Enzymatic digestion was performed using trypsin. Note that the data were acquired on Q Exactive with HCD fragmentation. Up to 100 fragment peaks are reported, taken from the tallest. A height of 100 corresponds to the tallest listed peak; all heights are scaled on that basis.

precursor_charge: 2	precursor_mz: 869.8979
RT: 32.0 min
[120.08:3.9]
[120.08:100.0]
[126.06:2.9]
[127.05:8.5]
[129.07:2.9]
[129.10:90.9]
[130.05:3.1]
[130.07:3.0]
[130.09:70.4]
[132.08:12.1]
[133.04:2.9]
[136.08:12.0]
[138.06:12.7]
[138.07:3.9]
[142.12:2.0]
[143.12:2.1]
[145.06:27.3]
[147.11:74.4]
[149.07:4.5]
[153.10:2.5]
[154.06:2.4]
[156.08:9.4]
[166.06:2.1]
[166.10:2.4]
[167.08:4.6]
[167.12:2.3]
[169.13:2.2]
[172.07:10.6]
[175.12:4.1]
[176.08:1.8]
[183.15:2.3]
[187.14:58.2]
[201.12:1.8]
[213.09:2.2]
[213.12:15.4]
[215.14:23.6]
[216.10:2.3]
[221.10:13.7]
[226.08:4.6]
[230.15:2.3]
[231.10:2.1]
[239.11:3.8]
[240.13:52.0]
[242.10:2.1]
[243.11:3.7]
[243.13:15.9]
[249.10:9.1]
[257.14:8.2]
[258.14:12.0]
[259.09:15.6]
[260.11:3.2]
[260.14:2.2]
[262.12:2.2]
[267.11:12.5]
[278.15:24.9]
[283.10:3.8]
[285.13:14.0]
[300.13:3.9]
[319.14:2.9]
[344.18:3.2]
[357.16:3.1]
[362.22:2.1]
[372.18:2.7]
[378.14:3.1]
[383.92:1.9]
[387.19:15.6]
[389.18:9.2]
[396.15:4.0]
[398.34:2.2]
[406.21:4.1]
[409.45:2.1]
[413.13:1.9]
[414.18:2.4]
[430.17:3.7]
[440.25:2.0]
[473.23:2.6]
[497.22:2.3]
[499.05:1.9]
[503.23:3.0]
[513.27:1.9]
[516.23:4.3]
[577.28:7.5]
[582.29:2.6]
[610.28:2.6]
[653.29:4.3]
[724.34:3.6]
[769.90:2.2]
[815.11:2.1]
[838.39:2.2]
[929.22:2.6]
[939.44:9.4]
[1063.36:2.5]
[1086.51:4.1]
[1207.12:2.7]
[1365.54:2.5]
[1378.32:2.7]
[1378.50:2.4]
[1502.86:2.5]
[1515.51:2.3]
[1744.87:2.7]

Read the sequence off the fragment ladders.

For precursor m/z 869.8979 and charge 2+: neutral mass 1737.781 Da.

y ladder, read from the C-terminal end, beginning with water plus a proton (19.018):
y1 147.11: +128.09 = K
y2 278.15: +131.04 = M
y3 406.21: +128.06 = Q
y5 577.28: +171.07 = a mass that would fit G + N
y6 724.34: +147.06 = F
y7 838.39: +114.05 = N
y8 939.44: +101.05 = T
y9 1086.51: +147.07 = F
Difference between MH+ and the last y ion: 652.28 = unidentified residues

Stepping through the b ions from the N-terminus, beginning from a proton (1.007):
b(n) 145.06: +144.05 = a mass that would fit G + S
b(n) 258.14: +113.08 = L/I
b(n) 387.19: +129.05 = E
b(n) 516.23: +129.04 = E
b(n) 653.29: +137.06 = H

The steps fix [144.05 Da]LEEHFTNF[171.07 Da]QMK, where a mass stands for residues that they leave open. Leu and Ile weigh the same, so both are written L.

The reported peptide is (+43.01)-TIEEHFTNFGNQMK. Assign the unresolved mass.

144.05 = (+43.01)-T (calculated 144.053)
171.07 = GN (calculated 171.064)
The whole peptide comes to 1737.778 Da, against 1737.781 measured.

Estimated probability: 0.90
Labelled peaks:
* 120.08 = imm F
* 129.10 = y1-18
* 130.09 = y1-17
* 145.06 = b1
* 147.11 = y1
* 172.07 = int(GN)
* 215.14 = int(IE-28)
* 216.10 = int(TN)
* 230.15 = a2
* 231.10 = int(EE-28)
* 239.11 = int(EH-28)
* 240.13 = b2-18
* 243.11 = int(NQ)
* 243.13 = int(IE)
* 249.10 = int(EH-18)
* 257.14 = int(HF-28)
* 258.14 = b2
* 259.09 = int(EE)
* 260.11 = int(QM)
* 260.14 = y2-18
* 262.12 = int(NF)
* 267.11 = int(EH)
* 278.15 = y2
* 285.13 = int(HF)
* 300.13 = int(GNQ)
* 319.14 = int(NFG)
* 372.18 = int(IEE)
* 378.14 = int(EEH-18)
* 387.19 = b3
* 389.18 = y3-17
* 396.15 = int(EEH)
* 406.21 = y3
* 414.18 = int(EHF)
* 503.23 = y4-17
* 516.23 = b4
* 577.28 = y5
* 610.28 = b10(2+)
* 653.29 = b5
* 724.34 = y6
* 838.39 = y7
* 939.44 = y8
* 1086.51 = y9